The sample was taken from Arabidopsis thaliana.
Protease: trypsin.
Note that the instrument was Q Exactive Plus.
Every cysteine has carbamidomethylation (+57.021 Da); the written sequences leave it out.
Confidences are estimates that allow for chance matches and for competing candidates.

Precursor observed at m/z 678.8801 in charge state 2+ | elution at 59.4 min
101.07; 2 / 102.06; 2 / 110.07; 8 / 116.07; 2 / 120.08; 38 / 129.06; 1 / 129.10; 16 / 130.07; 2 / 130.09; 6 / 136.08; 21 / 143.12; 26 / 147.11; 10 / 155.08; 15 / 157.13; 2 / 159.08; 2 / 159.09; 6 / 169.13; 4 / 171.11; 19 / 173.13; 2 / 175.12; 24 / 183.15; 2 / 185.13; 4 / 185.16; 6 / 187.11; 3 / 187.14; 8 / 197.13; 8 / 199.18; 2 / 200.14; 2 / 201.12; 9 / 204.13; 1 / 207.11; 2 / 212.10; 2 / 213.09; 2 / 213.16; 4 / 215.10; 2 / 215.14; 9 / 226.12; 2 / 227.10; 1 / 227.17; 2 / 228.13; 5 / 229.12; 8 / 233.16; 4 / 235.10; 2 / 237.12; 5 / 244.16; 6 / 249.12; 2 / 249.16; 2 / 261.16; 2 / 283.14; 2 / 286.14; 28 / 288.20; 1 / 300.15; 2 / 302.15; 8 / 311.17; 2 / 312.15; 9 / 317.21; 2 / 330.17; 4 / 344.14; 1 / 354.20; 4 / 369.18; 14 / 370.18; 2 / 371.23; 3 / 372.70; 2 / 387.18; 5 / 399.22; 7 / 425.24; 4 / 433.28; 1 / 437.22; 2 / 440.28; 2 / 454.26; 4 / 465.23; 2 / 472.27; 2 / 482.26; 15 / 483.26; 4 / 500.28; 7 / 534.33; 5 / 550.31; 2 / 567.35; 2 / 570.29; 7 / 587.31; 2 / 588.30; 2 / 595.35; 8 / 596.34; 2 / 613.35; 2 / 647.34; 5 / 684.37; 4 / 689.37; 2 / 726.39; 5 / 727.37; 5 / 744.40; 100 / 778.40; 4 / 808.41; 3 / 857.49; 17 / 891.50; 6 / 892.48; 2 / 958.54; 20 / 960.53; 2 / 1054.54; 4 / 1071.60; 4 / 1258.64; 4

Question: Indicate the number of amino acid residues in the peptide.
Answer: It contains 12 residues.

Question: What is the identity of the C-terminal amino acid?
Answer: Arginine, i.e. R.

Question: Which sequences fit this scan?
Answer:
1. GLDLTIPPFIDR (confidence 0.99)

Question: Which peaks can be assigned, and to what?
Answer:
  175.12 y1
  647.34 y5
  744.40 y6
  372.70 y6²⁺
  857.49 y7
  958.54 y8
  1071.60 y9
  171.11 b2
  286.14 b3
  399.22 b4
  500.28 b5
  613.35 b6
  726.39 y6-H2O
  727.37 y6-NH3
  482.26 b5-H2O
  595.35 b6-H2O
  143.12 a2
  472.27 a5
  187.14 int LT-CO
  197.13 int LT-H2O
  201.12 int LD-CO
  215.14 int LT
  229.12 int LD
  233.16 int FI-CO
  261.16 int FI
  312.15 int DLT-H2O
  330.17 int DLT
  570.29 int PPFID
  120.08 imm. F

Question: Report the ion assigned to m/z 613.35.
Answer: The peak at m/z 613.35 is b6: the first 6 residues (GLDLTI), charge 1+.

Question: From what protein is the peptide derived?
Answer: Shikimate O-hydroxycinnamoyltransferase (HST, Q9FI78), residues 174 to 185 (shared; other genes: 4).

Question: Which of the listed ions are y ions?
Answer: y1, y5, y6, y7, y8 and y9.

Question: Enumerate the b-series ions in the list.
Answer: b2, b3, b4, b5 and b6.